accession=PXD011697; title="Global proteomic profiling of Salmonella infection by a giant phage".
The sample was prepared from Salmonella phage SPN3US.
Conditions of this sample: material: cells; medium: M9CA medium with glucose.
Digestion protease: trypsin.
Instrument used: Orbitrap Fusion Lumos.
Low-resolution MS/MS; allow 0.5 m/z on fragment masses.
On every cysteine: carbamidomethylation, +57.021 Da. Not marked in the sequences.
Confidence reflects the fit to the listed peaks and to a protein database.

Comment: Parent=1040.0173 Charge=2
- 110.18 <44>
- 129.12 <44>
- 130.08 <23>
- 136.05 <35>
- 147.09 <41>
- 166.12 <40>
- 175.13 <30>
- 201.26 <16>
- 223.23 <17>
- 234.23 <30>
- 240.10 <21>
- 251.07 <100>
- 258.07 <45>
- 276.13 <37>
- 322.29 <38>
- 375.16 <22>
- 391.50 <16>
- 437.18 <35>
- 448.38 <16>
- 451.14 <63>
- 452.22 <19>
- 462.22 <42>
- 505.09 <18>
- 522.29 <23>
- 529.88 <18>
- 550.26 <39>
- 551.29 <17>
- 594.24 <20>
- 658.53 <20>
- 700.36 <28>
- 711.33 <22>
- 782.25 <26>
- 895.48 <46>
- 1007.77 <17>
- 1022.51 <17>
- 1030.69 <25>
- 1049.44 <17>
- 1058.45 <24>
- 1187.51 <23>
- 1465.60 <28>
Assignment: RPASEAVALYEETAESVEK (near certain)
PTMs: none
Formula: C89H143N23O34
Monoisotopic mass: 2078.0168 Da
Explained intensity: 38%
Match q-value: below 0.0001
Neutral mass: 2078.020 Da
Order not shown by the fragments: R1-V7, E12-E15
Fragment matches: 147.09 is y1 | 276.13 is y2 | 375.16 is y3 | 462.22 is y4 | 711.33 is b7 | 782.25 is b8 | 895.48 is b9 | 448.38 is b9^2 | 1058.45 is b10 | 529.88 is b10^2 | 1187.51 is b11 | 258.07 is y2-H2O | 594.24 is b6-H2O | 129.12 is a1 | 136.05 is imm. Y